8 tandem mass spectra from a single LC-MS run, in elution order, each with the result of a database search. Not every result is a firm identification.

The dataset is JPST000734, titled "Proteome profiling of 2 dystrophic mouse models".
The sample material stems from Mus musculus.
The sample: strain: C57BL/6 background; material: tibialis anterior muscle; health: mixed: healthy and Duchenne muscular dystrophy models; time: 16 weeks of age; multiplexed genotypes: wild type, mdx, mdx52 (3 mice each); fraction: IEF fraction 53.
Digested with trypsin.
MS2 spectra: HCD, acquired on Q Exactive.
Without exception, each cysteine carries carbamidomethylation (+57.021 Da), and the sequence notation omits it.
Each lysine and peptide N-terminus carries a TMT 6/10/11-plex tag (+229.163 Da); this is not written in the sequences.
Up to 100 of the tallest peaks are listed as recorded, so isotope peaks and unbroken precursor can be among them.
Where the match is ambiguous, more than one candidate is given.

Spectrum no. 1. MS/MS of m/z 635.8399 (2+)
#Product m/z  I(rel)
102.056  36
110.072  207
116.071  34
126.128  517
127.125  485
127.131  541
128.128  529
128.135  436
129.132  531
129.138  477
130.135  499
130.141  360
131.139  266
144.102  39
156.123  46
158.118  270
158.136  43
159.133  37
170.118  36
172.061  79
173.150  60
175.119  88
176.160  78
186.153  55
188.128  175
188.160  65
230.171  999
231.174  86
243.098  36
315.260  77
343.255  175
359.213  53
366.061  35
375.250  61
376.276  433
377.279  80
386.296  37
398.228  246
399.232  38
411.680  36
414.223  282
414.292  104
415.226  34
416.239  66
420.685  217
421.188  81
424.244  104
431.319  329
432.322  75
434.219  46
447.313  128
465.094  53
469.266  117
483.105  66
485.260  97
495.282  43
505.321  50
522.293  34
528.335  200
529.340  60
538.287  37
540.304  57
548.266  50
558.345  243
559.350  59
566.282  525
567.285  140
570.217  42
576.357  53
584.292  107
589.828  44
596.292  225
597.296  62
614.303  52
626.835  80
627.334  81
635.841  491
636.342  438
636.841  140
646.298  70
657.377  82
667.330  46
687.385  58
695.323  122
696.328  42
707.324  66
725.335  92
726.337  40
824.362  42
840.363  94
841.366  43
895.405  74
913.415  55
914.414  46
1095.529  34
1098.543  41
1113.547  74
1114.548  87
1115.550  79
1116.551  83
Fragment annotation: y1 +K (376.276), y2 +A (447.313), y3 +E (576.357), b1 +L (343.255), b2 +A (414.292), b3 +N (528.335), b4 +E[+37.9469] (695.323), b5 +E (824.362), b6 +A (895.405), y3-H2O (558.345), y4-H2O (725.335), y5-NH3 (840.363), y5-NH3²⁺ (420.685), a1 (315.260), a2 (386.296), a4 (667.330), prec-H2O²⁺ (626.835), prec²⁺ (635.841), imm(E) (102.056), tag ion (230.171), reporter ion (126.128), reporter ion (127.125), reporter ion (127.131), reporter ion (128.128), reporter ion (128.135), reporter ion (129.132), reporter ion (129.138), reporter ion (130.135), reporter ion (130.141), reporter ion (131.139), tag ion isotope (231.174), y1 isotope (377.279), y5-NH3²⁺ isotope (421.188), b3 isotope (529.340), y3-H2O isotope (559.350), prec-H2O²⁺ isotope (627.334), prec²⁺ isotope (636.342), prec²⁺ 2nd isotope (636.841), b4 isotope (696.328), y4-H2O isotope (726.337), y5-NH3 isotope (841.366)
Potential peptides:
- LANEEAK plus a calcium ion in place of two protons (+37.947 Da), site not determined (90%)
Source protein: Nebulin (Neb, A0A571BF58) | Protein's organism: Mus musculus

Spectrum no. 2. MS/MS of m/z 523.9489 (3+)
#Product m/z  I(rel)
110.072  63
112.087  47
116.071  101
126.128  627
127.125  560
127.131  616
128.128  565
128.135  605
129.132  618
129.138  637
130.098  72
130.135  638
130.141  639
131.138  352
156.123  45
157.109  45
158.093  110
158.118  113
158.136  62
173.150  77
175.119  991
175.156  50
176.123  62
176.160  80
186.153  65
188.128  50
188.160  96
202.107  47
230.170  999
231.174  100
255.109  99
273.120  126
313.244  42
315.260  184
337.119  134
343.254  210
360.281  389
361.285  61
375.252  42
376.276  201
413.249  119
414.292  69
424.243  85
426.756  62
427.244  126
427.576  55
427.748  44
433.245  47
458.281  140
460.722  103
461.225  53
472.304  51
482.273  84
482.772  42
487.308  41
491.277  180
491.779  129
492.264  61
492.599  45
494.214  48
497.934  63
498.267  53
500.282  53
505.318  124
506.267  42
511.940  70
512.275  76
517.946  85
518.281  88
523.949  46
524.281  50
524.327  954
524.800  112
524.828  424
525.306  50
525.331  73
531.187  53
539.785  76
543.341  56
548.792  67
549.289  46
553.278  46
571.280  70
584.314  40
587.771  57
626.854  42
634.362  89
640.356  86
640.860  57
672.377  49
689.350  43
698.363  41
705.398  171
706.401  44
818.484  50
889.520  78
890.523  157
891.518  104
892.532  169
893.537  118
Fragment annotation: y1 +R (175.119), b1 +L (343.254), b2 +D (458.281), b5²⁺ +KE[+37.9469]N (548.792), b6²⁺ +A (584.314), b8²⁺ +ID (698.363), y1-H2O (157.109), y1-NH3 (158.093), y2-NH3 (273.120), y5-NH3 (571.280), b5-H2O²⁺ (539.785), b8-H2O²⁺ (689.350), a1 (315.260), prec-H2O³⁺ (517.946), prec³⁺ (523.949), imm(R-NH3) (112.087), tag ion (230.170), reporter ion (126.128), reporter ion (127.125), reporter ion (127.131), reporter ion (128.128), reporter ion (128.135), reporter ion (129.132), reporter ion (129.138), reporter ion (130.135), reporter ion (130.141), reporter ion (131.138), y1 isotope (176.123), tag ion isotope (231.174), prec-H2O³⁺ isotope (518.281), prec³⁺ isotope (524.281), b5²⁺ isotope (549.289)
Potential peptides:
- LDKENAIDR with a calcium ion in place of two protons (+37.947 Da); the site is not settled (45%)
- LDKENALDR with a calcium ion in place of two protons (+37.947 Da); the site is not settled (45%)

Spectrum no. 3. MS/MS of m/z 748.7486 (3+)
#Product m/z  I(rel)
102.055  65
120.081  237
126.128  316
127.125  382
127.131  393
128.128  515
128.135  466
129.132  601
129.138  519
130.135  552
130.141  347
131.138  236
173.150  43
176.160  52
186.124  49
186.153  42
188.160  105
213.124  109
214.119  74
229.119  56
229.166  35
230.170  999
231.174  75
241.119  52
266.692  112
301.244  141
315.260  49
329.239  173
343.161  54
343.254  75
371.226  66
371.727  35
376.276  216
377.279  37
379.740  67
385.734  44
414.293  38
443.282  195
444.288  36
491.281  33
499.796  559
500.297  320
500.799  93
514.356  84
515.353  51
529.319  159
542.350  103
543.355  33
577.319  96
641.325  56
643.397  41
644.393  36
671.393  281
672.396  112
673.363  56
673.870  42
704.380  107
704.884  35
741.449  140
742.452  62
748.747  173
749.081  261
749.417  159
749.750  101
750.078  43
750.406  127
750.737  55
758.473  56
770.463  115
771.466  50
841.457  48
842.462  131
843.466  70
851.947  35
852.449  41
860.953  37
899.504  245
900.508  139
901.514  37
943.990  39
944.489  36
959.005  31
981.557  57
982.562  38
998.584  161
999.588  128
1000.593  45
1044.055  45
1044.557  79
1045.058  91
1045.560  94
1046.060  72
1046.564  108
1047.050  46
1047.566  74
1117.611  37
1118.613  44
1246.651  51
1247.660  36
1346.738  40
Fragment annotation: y1 +K (376.276), y2²⁺ +R (266.692), y4 +PE (758.473), y4²⁺ (379.740), y6 +PE[+14.0157] (998.584), y6²⁺ (499.796), y9²⁺ +FAE (673.363), y12²⁺ +EVE (851.947), b1 +V (329.239), b2 +N (443.282), b3 +V (542.350), b4 +E (671.393), b5 +V (770.463), b6 +E (899.504), b7 +F (1046.564), b8 +A (1117.611), b9 +E (1246.651), y2-NH3 (515.353), y4-NH3 (741.449), y4-NH3²⁺ (371.226), y6-NH3 (981.557), y6-NH3²⁺ (491.281), a1 (301.244), a3 (514.356), a4 (643.397), prec³⁺ (748.747), internal NV-CO (186.124), internal PE[+14.0157]-CO (213.124), internal NV (214.119), internal VE (229.119), internal PE[+14.0157] (241.119), internal NVE (343.161), imm(E) (102.055), imm(F) (120.081), tag ion (230.170), reporter ion (126.128), reporter ion (127.125), reporter ion (127.131), reporter ion (128.128), reporter ion (128.135), reporter ion (129.132), reporter ion (129.138), reporter ion (130.135), reporter ion (130.141), reporter ion (131.138), tag ion isotope (231.174), y4-NH3²⁺ isotope (371.727), y1 isotope (377.279), b2 isotope (444.288), y6²⁺ isotope (500.297), y6²⁺ 2nd isotope (500.799), b3 isotope (543.355), b4 isotope (672.396), y9²⁺ isotope (673.870), y4-NH3 isotope (742.452), prec³⁺ isotope (749.081), prec³⁺ 2nd isotope (749.417), prec³⁺ 3rd isotope (749.750), b5 isotope (771.466), y12²⁺ isotope (852.449), b6 isotope (900.508), b6 2nd isotope (901.514), y6-NH3 isotope (982.562), y6 isotope (999.588), y6 2nd isotope (1000.593), b7 isotope (1047.566), b8 isotope (1118.613), b9 isotope (1247.660)
Potential peptides:
- VNVEVEFAEPE[+14.0157]PERK (90%)
Molecular formula: C95[13C]8H164N22[15N]2O31 | Share of listed intensity explained: 85% | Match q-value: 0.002 | Source protein: Titin (Ttn, A2ASS6) | Position in protein: 1651-1665 | Protein's organism: Mus musculus

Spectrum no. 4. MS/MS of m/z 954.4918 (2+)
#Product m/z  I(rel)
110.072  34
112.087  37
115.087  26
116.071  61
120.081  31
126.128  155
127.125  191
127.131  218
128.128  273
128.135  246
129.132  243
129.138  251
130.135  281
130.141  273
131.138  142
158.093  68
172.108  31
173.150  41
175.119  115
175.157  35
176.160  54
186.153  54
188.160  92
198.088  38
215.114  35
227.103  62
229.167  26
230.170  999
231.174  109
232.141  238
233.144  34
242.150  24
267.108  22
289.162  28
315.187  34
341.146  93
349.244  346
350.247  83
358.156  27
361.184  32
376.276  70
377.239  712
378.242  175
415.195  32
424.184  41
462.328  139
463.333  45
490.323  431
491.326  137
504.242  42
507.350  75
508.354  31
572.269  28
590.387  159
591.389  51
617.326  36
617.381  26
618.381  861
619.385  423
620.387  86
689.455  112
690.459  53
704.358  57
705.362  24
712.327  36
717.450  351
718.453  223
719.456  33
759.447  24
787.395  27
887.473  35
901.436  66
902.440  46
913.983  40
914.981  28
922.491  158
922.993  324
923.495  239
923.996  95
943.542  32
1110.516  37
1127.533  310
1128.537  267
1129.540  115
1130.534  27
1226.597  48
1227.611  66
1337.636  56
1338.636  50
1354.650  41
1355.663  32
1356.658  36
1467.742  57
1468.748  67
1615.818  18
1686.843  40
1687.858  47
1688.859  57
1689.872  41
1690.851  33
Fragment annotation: y1 +R (175.119), y2 +G (232.141), y3 +E (361.184), y4 +E[+14.0157] (504.242), y5 +I (617.326), y6 +S (704.358), b1 +F (377.239), b2 +I (490.323), b3 +Q (618.381), b4 +V (717.450), b6 +PE (943.542), y1-NH3 (158.093), y2-NH3 (215.114), y7-CH4SO (787.395), y8-CH4SO (901.436), y10-CH4SO (1127.533), y11-CH4SO (1226.597), y13-CH4SO (1467.742), a1 (349.244), a2 (462.328), a3 (590.387), a4 (689.455), prec-CH4SO²⁺ (922.491), internal PE (227.103), internal IQ (242.150), internal PEN (341.146), imm(R-NH3) (112.087), imm(F) (120.081), tag ion (230.170), reporter ion (126.128), reporter ion (127.125), reporter ion (127.131), reporter ion (128.128), reporter ion (128.135), reporter ion (129.132), reporter ion (129.138), reporter ion (130.135), reporter ion (130.141), reporter ion (131.138), tag ion isotope (231.174), y2 isotope (233.144), a1 isotope (350.247), b1 isotope (378.242), a2 isotope (463.333), b2 isotope (491.326), a3 isotope (591.389), b3 isotope (619.385), b3 2nd isotope (620.387), a4 isotope (690.459), y6 isotope (705.362), b4 isotope (718.453), b4 2nd isotope (719.456), y8-CH4SO isotope (902.440), prec-CH4SO²⁺ isotope (922.993), prec-CH4SO²⁺ 2nd isotope (923.495), prec-CH4SO²⁺ 3rd isotope (923.996), y10-CH4SO isotope (1128.537), y10-CH4SO 2nd isotope (1129.540), y10-CH4SO 3rd isotope (1130.534), y11-CH4SO isotope (1227.611), y13-CH4SO isotope (1468.748)
Potential peptides:
- FIQVPENM[+15.9949]SIE[+14.0157]EGR (85%)
- anything else (15%)
Molecular formula: C80[13C]4H135N20[15N]O27S | Share of listed intensity explained: 87% | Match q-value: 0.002 | Source protein: Myotilin (Myot, Q9JIF9) | Position in protein: 250-263 | Protein's organism: Mus musculus

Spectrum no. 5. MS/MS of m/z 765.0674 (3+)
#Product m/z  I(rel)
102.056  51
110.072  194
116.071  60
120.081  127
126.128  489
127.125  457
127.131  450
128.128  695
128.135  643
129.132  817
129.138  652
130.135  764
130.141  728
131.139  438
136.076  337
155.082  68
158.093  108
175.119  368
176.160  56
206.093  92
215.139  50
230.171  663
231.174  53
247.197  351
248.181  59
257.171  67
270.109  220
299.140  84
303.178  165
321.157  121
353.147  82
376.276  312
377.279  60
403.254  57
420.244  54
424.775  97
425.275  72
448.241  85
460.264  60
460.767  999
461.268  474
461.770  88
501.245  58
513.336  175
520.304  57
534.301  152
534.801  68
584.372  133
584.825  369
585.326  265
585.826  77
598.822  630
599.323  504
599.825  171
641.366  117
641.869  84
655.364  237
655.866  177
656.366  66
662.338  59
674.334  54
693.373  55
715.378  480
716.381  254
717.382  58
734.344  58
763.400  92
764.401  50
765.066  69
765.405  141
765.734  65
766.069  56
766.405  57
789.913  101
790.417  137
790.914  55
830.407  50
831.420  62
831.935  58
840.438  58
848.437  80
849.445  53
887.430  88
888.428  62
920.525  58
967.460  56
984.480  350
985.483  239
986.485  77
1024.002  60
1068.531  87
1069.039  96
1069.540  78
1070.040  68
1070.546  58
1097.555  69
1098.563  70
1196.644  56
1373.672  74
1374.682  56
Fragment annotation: y1 +R (175.119), y3 +YY (501.245), y5 +TL (715.378), y6 +D (830.407), y7 +G (887.430), y8 +P (984.480), y9 +L (1097.555), y11 +FE (1373.672), b1 +W[+31.9898] (448.241), b2²⁺ +K (403.254), b3 +D (920.525), b3²⁺ (460.767), b4²⁺ +F (534.301), b5 +E (1196.644), b5²⁺ (598.822), b6²⁺ +L (655.364), b9²⁺ +PGD (789.913), b10²⁺ +T (840.438), y1-NH3 (158.093), y2-NH3 (321.157), y8-NH3 (967.460), a1 (420.244), prec³⁺ (765.066), internal PG (155.082), internal TL (215.139), internal PGD (270.109), imm(E) (102.056), imm(F) (120.081), imm(Y) (136.076), tag ion (230.171), reporter ion (126.128), reporter ion (127.125), reporter ion (127.131), reporter ion (128.128), reporter ion (128.135), reporter ion (129.132), reporter ion (129.138), reporter ion (130.135), reporter ion (130.141), reporter ion (131.139), tag ion isotope (231.174), b3²⁺ isotope (461.268), b3²⁺ 2nd isotope (461.770), b4²⁺ isotope (534.801), b5²⁺ isotope (599.323), b5²⁺ 2nd isotope (599.825), b6²⁺ isotope (655.866), b6²⁺ 2nd isotope (656.366), y5 isotope (716.381), y5 2nd isotope (717.382), prec³⁺ isotope (765.405), prec³⁺ 2nd isotope (765.734), prec³⁺ 3rd isotope (766.069), b9²⁺ isotope (790.417), b9²⁺ 2nd isotope (790.914), y7 isotope (888.428), y8 isotope (985.483), y8 2nd isotope (986.485), y9 isotope (1098.563), y11 isotope (1374.682)
Potential peptides:
- W[+31.9898]KDFELPGDTLYYR (90%)
Molecular formula: C102[13C]8H159N21[15N]2O30 | Share of listed intensity explained: 78% | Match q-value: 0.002 | Source protein: Zinc finger ZZ-type and EF-hand domain-containing protein 1 (Zzef1, Q5SSH7) | Position in protein: 2728-2741 | Protein's organism: Mus musculus

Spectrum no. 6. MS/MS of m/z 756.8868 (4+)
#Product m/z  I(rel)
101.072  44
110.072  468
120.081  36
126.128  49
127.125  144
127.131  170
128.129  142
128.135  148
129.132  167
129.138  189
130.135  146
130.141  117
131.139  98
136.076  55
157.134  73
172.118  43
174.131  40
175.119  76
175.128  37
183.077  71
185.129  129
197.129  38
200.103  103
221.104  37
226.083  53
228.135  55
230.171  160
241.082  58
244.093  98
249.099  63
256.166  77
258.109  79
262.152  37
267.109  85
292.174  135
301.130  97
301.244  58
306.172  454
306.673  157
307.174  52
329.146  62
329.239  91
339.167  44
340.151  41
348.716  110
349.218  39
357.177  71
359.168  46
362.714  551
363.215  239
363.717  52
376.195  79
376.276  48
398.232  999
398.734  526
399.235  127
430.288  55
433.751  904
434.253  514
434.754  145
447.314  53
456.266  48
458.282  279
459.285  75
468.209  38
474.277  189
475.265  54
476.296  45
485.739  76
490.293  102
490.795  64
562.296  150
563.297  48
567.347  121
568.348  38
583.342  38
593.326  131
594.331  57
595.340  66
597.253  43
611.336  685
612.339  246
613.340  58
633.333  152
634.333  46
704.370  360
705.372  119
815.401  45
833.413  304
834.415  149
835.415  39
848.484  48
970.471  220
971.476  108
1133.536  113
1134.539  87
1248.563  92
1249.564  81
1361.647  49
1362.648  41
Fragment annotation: y1 +R (175.119), y2 +S (262.152), y3 +N (376.195), y4 +V (475.265), y5 +S (562.296), y6 +A (633.333), y7 +A (704.370), y8 +E (833.413), y9 +H (970.471), y9²⁺ (485.739), y10 +Y (1133.536), y11 +D (1248.563), y12 +L (1361.647), b1 +V (329.239), b2 +E (458.282), b3 +H[+15.9949] (611.336), b3²⁺ (306.172), b4²⁺ +I (362.714), b5²⁺ +A (398.232), b6²⁺ +A (433.751), b7²⁺ +L (490.293), y3-NH3 (359.168), y8-H2O (815.401), b3-H2O (593.326), b6-H2O (848.484), a1 (301.244), a2 (430.288), a3 (583.342), internal IA-CO (157.134), internal IA (185.129), internal AQ (200.103), internal NE-H2O (226.083), internal LN (228.135), internal NE (244.093), internal HE-H2O (249.099), internal IAA (256.166), internal QE (258.109), internal HE (267.109), internal YH (301.130), internal AQE (329.146), internal ELN-H2O (339.167), internal ELN (357.177), imm(Q) (101.072), imm(H) (110.072), imm(Y) (136.076), tag ion (230.171), reporter ion (126.128), reporter ion (127.125), reporter ion (127.131), reporter ion (128.129), reporter ion (128.135), reporter ion (129.132), reporter ion (129.138), reporter ion (130.135), reporter ion (130.141), reporter ion (131.139), b3²⁺ isotope (306.673), b3²⁺ 2nd isotope (307.174), b4²⁺ isotope (363.215), b4²⁺ 2nd isotope (363.717), b5²⁺ isotope (398.734), b5²⁺ 2nd isotope (399.235), b6²⁺ isotope (434.253), b6²⁺ 2nd isotope (434.754), b2 isotope (459.285), b7²⁺ isotope (490.795), y5 isotope (563.297), b3-H2O isotope (594.331), b3 isotope (612.339), b3 2nd isotope (613.340), y6 isotope (634.333), y7 isotope (705.372), y8 isotope (834.415), y8 2nd isotope (835.415), y9 isotope (971.476), y10 isotope (1134.539), y11 isotope (1249.564), y12 isotope (1362.648)
Potential peptides:
- VEH[+15.9949]IAALAQELNELDYHEAASVNSR (70%)
- anything else (30%)

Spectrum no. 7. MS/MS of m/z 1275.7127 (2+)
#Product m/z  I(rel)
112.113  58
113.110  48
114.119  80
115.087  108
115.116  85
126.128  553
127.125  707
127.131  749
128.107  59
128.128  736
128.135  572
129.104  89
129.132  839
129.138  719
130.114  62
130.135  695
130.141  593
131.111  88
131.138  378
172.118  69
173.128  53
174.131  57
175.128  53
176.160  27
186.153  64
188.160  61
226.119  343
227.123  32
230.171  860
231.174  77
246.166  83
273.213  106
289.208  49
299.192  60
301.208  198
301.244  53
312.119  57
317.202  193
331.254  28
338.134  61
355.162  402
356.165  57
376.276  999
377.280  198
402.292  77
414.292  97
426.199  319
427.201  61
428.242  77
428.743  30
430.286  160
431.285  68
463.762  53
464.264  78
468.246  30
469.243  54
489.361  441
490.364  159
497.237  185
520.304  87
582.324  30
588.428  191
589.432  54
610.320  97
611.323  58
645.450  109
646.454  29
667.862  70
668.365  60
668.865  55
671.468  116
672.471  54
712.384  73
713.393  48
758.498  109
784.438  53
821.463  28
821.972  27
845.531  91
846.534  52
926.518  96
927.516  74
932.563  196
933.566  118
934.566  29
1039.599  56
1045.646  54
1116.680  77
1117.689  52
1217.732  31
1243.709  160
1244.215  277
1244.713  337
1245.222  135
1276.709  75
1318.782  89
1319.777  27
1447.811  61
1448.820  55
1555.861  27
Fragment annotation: y1 +K (376.276), y2 +I (489.361), y3 +V (588.428), b1 +A (301.208), b2 +L (414.292), b5 +P[+15.9949]QE (784.438), b7 +AA (926.518), b8 +I (1039.599), y4-CH4SO (671.468), y5-CH4SO (758.498), y6-CH4SO (845.531), y7-CH4SO (932.563), y8-CH4SO (1045.646), y9-CH4SO (1116.680), y10-CH4SO (1217.732), y11-CH4SO (1318.782), a1 (273.213), prec-CH4SO²⁺ (1243.709), tag ion (230.171), reporter ion (126.128), reporter ion (127.125), reporter ion (127.131), reporter ion (128.128), reporter ion (128.135), reporter ion (129.132), reporter ion (129.138), reporter ion (130.135), reporter ion (130.141), reporter ion (131.138), tag ion isotope (231.174), y1 isotope (377.280), y2 isotope (490.364), y3 isotope (589.432), y4-CH4SO isotope (672.471), y6-CH4SO isotope (846.534), b7 isotope (927.516), y7-CH4SO isotope (933.566), y7-CH4SO 2nd isotope (934.566), y9-CH4SO isotope (1117.689), prec-CH4SO²⁺ isotope (1244.215), prec-CH4SO²⁺ 2nd isotope (1244.713), prec-CH4SO²⁺ 3rd isotope (1245.222), y11-CH4SO isotope (1319.777)
Potential peptides:
- ALP[+15.9949]QEAAIETTAISSSM[+15.9949]VIK (65%)
- anything else (35%)

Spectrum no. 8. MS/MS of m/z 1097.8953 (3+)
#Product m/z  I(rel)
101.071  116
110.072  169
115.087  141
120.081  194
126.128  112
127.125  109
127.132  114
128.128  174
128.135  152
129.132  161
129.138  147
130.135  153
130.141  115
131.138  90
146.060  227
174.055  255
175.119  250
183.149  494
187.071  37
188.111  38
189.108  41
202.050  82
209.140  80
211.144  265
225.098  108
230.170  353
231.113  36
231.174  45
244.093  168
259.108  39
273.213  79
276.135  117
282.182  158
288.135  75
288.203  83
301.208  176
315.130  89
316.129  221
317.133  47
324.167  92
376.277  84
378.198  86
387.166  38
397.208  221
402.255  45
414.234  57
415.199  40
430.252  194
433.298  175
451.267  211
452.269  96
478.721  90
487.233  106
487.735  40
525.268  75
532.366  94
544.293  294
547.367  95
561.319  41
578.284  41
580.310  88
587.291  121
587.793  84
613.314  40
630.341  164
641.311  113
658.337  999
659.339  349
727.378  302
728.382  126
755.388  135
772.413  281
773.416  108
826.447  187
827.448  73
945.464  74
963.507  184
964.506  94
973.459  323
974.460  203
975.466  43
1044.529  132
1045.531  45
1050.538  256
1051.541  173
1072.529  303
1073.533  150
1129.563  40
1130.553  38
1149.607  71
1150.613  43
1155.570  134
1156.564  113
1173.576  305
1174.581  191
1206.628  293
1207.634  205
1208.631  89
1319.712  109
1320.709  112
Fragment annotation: y1 +R (175.119), y2 +I (288.203), y3 +Y (451.267), y4 +E (580.310), y5 +F (727.378), y6 +V (826.447), y7 +H (963.507), y8 +S (1050.538), y9 +V (1149.607), y10 +G (1206.628), y11 +L (1319.712), b1 +A (301.208), b2 +E (430.252), b3 +N (544.293), b4 +N (658.337), b5 +P (755.388), b6 +W[+31.9898] (973.459), b7 +V (1072.529), b8 +T (1173.576), b4-NH3 (641.311), b8-H2O (1155.570), a1 (273.213), a2 (402.255), a4 (630.341), a6 (945.464), a7 (1044.529), internal PI-CO (183.149), internal AD (187.071), internal PI (211.144), internal SH (225.098), internal EN (244.093), internal QF (276.135), internal PIA (282.182), internal PW[+31.9898]-CO (288.135), internal ADQ (315.130), internal PW[+31.9898] (316.129), internal VSH (324.167), internal PIAD (397.208), internal PW[+31.9898]V (415.199), internal PIADQ (525.268), imm(Q) (101.071), imm(H) (110.072), imm(F) (120.081), tag ion (230.170), reporter ion (126.128), reporter ion (127.125), reporter ion (127.132), reporter ion (128.128), reporter ion (128.135), reporter ion (129.132), reporter ion (129.138), reporter ion (130.135), reporter ion (130.141), reporter ion (131.138), tag ion isotope (231.174), internal PW[+31.9898] isotope (317.133), y3 isotope (452.269), b4 isotope (659.339), y5 isotope (728.382), y6 isotope (827.448), y7 isotope (964.506), b6 isotope (974.460), b6 2nd isotope (975.466), a7 isotope (1045.531), y8 isotope (1051.541), b7 isotope (1073.533), y9 isotope (1150.613), b8-H2O isotope (1156.564), b8 isotope (1174.581), y10 isotope (1207.634), y10 2nd isotope (1208.631), y11 isotope (1320.709)
Potential peptides:
- AENNPW[+31.9898]VTPIADQFQLGVSHVFEYIR (90%)
Molecular formula: C148[13C]4H224N37[15N]O44 | Share of listed intensity explained: 82% | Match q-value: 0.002 | Source protein: Ras suppressor protein 1 (Rsu1, Q01730) | Position in protein: 213-238 | Protein's organism: Mus musculus